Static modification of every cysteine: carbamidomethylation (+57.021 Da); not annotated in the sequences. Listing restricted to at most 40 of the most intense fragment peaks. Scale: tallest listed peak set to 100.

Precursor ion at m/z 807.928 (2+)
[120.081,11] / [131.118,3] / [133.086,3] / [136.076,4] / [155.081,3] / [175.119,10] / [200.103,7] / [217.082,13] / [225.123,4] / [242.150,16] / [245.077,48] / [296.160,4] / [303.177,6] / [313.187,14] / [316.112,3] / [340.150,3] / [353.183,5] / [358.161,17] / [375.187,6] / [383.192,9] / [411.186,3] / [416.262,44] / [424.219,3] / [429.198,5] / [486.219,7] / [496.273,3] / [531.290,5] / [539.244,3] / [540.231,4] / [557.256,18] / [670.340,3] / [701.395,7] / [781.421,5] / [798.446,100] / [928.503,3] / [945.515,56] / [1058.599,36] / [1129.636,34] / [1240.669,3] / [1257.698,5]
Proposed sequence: DELQALFPGIDIGAR - 99%
PTMs: none; Chemical formula: C72H115N19O23; Matched intensity: 91%; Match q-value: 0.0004; Measured neutral mass: 1613.841 Da
Fragment annotation: F immonium 120.081, internal PG 155.081, y1 175.119, internal QA 200.103, a2 217.082, internal LQ 242.150, b2 245.077, y3 303.177, internal LQA 313.187, b3-H2O 340.150, b3 358.161, internal PGID 383.192, y4 416.262, b4 486.219, internal PGIDI 496.273, y5 531.290, b5-H2O 539.244, b5-NH3 540.231, b5 557.256, b6 670.340, y7 701.395, y8-NH3 781.421, y8 798.446, y9 945.515, y10 1058.599, y11 1129.636, y12-NH3 1240.669, y12 1257.698

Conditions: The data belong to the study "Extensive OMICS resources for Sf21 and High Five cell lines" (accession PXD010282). The study covers Spodoptera frugiperda and Trichoplusia ni. Experimental condition: strain: Sf21; material: cells; extract: tryptic peptides, high pH reversed-phase prefractionated; method: MaxQuant Andromeda peak list, HCD FTMS. The protease used was trypsin. Where isotope peaks gave a fragment's charge, it was converted to its singly charged m/z.